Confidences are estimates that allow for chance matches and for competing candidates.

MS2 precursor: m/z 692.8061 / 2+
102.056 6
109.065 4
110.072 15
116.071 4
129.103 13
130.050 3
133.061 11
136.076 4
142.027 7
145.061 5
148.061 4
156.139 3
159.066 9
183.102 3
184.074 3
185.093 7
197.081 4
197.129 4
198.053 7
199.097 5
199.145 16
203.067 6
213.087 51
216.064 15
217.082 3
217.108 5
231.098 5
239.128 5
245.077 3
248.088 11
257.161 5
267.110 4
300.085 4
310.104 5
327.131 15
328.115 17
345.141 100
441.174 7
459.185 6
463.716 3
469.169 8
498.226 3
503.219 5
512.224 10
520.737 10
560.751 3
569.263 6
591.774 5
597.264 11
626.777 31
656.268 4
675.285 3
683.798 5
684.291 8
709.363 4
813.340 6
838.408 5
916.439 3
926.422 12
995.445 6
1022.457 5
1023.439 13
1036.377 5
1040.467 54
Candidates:
1. SDEHKTDLNPDN | 0.99
Mods: none
Calculated monoisotopic mass: 1383.5903 Da
Error: +5.3 ppm
Cleavages seen: 8 of 11
Protein match: Creatine kinase B-type (Ckb, Q04447)
Species: Mus musculus
Measured neutral mass: 1383.598 Da
Order taken from the database: S1-D2, E3-H4, T6-D7
Interpreted peaks: 102.056 Imm-E, 110.072 Imm-H, 133.061 y1, 185.093 internal PD-CO, 203.067 b2, 213.087 internal PD, 217.082 internal TD, 245.077 internal DE, 248.088 y2, 267.110 internal EH, 327.131 y3-H2O, 328.115 y3-NH3, 345.141 y3, 441.174 y4-H2O, 459.185 y4, 463.716 b8++, 469.169 b4, 512.224 b9-NH3++, 520.737 b9++, 560.751 b10-NH3++, 569.263 b10++, 591.774 y10++, 597.264 b5, 626.777 b11++, 683.798 parent-H2O++, 684.291 parent-NH3++, 813.340 b7, 916.439 y8, 926.422 b8, 1022.457 b9-H2O, 1023.439 b9-NH3, 1040.467 b9

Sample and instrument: Organism: Mus musculus. Experimental condition: material: brain; strain: C57BL/KS; genotype: Lepr db/+; health: lean control; time: age 15 weeks. Measurement was carried out with no protease digestion. Fragmented using HCD.